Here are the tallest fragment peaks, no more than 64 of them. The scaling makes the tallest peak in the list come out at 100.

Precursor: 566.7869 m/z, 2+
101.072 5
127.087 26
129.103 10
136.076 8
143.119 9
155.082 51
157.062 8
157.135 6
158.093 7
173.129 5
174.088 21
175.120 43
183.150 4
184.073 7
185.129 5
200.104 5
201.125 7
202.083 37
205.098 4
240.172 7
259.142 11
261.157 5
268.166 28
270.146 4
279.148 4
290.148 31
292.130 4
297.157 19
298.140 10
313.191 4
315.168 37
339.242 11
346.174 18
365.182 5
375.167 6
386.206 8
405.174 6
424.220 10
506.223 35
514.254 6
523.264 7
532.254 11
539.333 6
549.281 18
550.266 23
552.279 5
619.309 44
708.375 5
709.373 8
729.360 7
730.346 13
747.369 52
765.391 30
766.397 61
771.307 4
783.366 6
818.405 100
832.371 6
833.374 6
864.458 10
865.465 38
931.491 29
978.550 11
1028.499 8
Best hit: NSLAQITDDR (confidence 99%)
Modifications: none | Elemental formula: C45H77N15O19 | Monoisotopic mass: 1131.5520 Da | Precursor error: +6.4 ppm | Bond coverage: 8 of 9 | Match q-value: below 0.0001 | Observed mass: 1131.559 Da | Residues whose order the peaks leave open: N1-S2
Labelled peaks:
- imm(Q), 101.072
- int. LA-CO, 157.135
- y1-NH3, 158.093
- int. SL-CO, 173.129
- a2, 174.088
- y1, 175.120
- b2-H2O, 184.073
- int. LA, 185.129
- int. AQ, 200.104
- int. SL, 201.125
- b2, 202.083
- y2, 290.148
- b3-H2O, 297.157
- b3-NH3, 298.140
- int. LAQ, 313.191
- b3, 315.168
- y6-H2O++, 365.182
- b4, 386.206
- y3, 405.174
- y4, 506.223
- y5, 619.309
- y6-H2O, 729.360
- y6-NH3, 730.346
- y6, 747.369
- y7, 818.405
- y8, 931.491
Probably mixed in: GPLVGGVQYGGK/2 at m/z 566.32, with b2 155.082, y3 261.157, b3 268.166, y4 424.220, y5 552.279, y7 708.375, y8 765.391, y9 864.458

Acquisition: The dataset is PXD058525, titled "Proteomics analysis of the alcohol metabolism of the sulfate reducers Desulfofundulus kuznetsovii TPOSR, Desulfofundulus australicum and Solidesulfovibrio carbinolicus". Experimental condition: material: cells; genotype: wild type; treatment: electron donor: methanol; dose: 20 mM; medium: sulfate basal medium with cobalt and vitamin B12; time: mid-exponential phase. The protease used was trypsin. Setup: Orbitrap Exploris 480, HCD.